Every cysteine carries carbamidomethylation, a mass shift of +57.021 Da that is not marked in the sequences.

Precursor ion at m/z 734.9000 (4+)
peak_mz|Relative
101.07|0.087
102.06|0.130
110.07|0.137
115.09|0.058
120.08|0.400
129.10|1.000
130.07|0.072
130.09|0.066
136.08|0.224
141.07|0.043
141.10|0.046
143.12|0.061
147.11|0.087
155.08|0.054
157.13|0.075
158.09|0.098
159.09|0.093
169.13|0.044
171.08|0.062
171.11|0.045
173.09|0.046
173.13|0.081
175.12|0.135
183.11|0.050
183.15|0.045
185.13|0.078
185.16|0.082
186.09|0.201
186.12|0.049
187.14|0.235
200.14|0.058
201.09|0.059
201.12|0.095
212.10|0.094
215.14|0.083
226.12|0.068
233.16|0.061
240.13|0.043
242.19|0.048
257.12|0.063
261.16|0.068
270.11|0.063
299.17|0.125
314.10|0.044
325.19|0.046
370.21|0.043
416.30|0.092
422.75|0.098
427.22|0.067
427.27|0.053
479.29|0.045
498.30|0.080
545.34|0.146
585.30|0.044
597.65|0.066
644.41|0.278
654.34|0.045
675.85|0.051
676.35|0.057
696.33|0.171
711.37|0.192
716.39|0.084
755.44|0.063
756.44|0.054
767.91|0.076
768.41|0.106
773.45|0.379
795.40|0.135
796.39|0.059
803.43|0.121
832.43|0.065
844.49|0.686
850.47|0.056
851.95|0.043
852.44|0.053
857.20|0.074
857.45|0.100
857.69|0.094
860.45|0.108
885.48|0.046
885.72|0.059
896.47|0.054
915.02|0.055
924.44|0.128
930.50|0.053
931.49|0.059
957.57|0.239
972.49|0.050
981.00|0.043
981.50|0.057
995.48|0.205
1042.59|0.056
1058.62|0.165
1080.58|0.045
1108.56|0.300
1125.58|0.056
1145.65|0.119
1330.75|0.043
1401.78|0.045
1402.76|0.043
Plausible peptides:
1) KGGPSPGDVEAIKNAIANASTLAEVERLK via the M+1 peak | fair, 75%
2) KGGPSPGDVEAIKNAIAN(+0.98)ASTLAEVERLK | speculative, 15%
Protein match: U2 small nuclear ribonucleoprotein A' (SNRPA1, P09661) | Measured neutral mass: 2935.571 Da (M+1 peak)
Peak labels (best match):
  129.10 y1-H2O+
  844.49 y7+
  773.45 y6+
  1108.56 b12+
  644.41 y5+
  957.57 y8+
  187.14 TL-CO internal
  995.48 b11+
  186.09 NA internal
  711.37 b15++
  696.33 b8+
  1058.62 y9+
  545.34 y4+
  795.40 b9+
  102.06 imm(E)
  924.44 b10+
  299.17 NAI internal
  803.43 b17++
  1145.65 y10+
  860.45 b18++
  768.41 b16++ 13C
  422.75 y7++
  158.09 NA-CO internal
  212.10 GGP internal
  416.30 y3+
  147.11 y1+
  215.14 TL internal
  498.30 VERL internal
  185.13 AI internal
  767.91 b16++
  157.13 AI-CO internal
  226.12 b3-NH3+
  130.09 y1-NH3+
  597.65 b19+++
  257.12 ANA internal
  270.11 PGD internal
  755.44 y6-H2O+
  201.09 EA internal
  200.14 y3-NH3++
  981.50 b21-NH3++
  676.35 b14++ 13C
  850.47 y16++
  155.08 GP internal
  930.50 b28+++
  427.27 AIKN internal
  675.85 b14++
  186.12 b2+
  242.19 y2-H2O+
  173.09 EA-CO internal
  1401.78 y13+
  479.29 y8++
  981.00 b21-H2O++
  370.21 NAIA internal

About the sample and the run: The analysed material came from Homo sapiens. Experimental condition: material: peripheral blood mononuclear cells; treatment: inflammatory stimulation plus dexamethasone; extract: nuclear proteins; method: Q Exactive LC-MS/MS. Enzyme used for proteolysis: trypsin. Method used for fragmentation: HCD.